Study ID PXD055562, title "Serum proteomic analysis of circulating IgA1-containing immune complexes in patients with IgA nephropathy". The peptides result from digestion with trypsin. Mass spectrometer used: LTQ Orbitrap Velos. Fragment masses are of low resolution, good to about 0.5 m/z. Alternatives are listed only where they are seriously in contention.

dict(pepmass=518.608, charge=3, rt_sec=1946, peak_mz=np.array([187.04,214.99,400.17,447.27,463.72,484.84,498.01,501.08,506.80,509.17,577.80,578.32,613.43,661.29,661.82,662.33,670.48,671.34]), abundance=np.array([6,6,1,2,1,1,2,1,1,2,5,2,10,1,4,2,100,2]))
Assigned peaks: 187.04 is a(2)+, 214.99 is b(2)+, 577.80 is y(10)++, 613.43 is y(11)++, 670.48 is y(12)++
Proposed sequence: TLNADIPLAADHFR
Confidence in the match: 0.90
Modifications: none
Monoisotopic mass: 1552.7998 Da
Explained intensity: 84%
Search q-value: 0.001
Specificity: one end was not made by the enzyme
Order taken from the database: T1-L2, D5-R14